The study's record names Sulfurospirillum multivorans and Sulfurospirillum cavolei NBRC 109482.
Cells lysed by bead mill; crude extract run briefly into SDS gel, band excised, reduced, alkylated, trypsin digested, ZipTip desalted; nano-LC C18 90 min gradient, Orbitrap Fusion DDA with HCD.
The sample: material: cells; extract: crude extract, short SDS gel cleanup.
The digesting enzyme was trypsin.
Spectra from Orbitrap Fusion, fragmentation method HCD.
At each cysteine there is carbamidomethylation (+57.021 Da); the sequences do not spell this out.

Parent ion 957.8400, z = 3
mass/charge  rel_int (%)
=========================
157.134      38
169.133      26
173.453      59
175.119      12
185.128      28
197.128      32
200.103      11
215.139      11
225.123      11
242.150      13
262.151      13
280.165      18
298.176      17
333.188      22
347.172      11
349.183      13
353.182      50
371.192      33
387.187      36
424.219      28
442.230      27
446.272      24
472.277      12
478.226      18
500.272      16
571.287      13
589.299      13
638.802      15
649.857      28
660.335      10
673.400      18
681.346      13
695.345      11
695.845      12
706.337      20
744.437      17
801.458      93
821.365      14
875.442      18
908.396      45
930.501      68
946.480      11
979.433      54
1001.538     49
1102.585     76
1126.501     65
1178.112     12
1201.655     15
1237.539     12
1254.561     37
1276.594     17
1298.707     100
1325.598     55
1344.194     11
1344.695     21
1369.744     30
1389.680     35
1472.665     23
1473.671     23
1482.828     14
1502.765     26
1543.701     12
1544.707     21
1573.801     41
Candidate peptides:
  ALSDIQAGGYHYIIAPVTAEGANIIASR, 99%
Formula: C128H203N35O40
Calculated monoisotopic mass: 2870.4927 Da
Precursor mass error: +1.9 ppm
Intensity explained: 59%
Bond coverage: 18 of 27
Protein match: Periplasmic protein (SMUL_1204, A0AA86AMF1)
Position in protein: 169-196
Taxon: Sulfurospirillum multivorans
Measured neutral mass: 2870.498 Da
Stretches of unproven order: A1-L2, S3-D4, Q6-Y12, N23-I24
Assigned peaks:
ion	m/z
y1	175.119
y2	262.151
y3	333.188
y4	446.272
y6	673.400
y7	744.437
y8	801.458
y9	930.501
y10	1001.538
y11	1102.585
y12	1201.655
y13	1298.707
y13(2+)	649.857
y14	1369.744
y15	1482.828
y26(2+)	1344.194
b2	185.128
b4	387.187
b5	500.272
b12	1276.594
b12(2+)	638.802
b13	1389.680
b13(2+)	695.345
b14	1502.765
b15	1573.801
y23-NH3(2+)	1178.112
a2	157.134
a5	472.277
PV-CO internal	169.133
PV internal	197.128
QA internal	200.103
IQ internal	242.150
PVT-H2O internal	280.165
PVT internal	298.176
b13(2+)+i	695.845
y26(2+)+i	1344.695
Apparently also in the isolation window: ELQAFAQFASDLDESSR, 2+, precursor 957.45. Ions: y3 349.183, b3 371.192, b4 442.230, y4 478.226, b5 589.299, b6 660.335, y6 706.337, y7 821.365, y8 908.396, y9 979.433, y10 1126.501, y11 1254.561, y12 1325.598, y13 1472.665, y14 1543.701